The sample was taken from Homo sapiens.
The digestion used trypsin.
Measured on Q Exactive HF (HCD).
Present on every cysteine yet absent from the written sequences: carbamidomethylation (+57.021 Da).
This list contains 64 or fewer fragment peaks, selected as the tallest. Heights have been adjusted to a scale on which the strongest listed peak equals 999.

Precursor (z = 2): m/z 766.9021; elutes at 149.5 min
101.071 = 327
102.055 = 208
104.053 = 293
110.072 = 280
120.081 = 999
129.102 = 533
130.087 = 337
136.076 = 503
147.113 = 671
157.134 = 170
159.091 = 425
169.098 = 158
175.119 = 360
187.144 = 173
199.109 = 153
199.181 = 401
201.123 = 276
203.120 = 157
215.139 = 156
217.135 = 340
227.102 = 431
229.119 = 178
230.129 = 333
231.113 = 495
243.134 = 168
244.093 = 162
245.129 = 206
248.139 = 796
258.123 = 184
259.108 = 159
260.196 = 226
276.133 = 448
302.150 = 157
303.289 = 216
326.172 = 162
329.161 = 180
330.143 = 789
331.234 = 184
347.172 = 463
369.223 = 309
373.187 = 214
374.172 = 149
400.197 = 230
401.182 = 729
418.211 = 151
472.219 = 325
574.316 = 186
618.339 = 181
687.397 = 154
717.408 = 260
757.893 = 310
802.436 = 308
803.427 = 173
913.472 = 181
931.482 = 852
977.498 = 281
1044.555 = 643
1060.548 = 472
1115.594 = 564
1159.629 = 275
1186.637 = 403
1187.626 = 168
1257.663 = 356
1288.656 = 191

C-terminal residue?
Lysine (K)

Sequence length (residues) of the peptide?
14 amino acid residues.

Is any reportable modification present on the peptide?
None.

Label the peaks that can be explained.
y1 at 147.113; y2 at 260.196; y3 at 331.234; y5 at 574.316; y6 at 687.397; y7 at 802.436; y8 at 931.482; y9 at 1044.555; y10 at 1115.594; y11 at 1186.637; y12 at 1257.663; b2 at 276.133; b3 at 347.172; b4 at 418.211; y1-H2O at 129.102; y1-NH3 at 130.087; y8-H2O at 913.472; b2-H2O at 258.123; b2-NH3 at 259.108; b3-H2O at 329.161; b3-NH3 at 330.143; b4-H2O at 400.197; b4-NH3 at 401.182; b5-NH3 at 472.219; a1 at 101.071; a2 at 248.139; precursor-H2O++ at 757.893; internal-DL-CO at 201.123; internal-LE-CO at 215.139; internal-DL at 229.119; internal-LE at 243.134; internal-NE at 244.093; imm E at 102.055; imm F at 120.081

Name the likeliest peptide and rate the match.
  QFAAALEDLNEAIK: very strong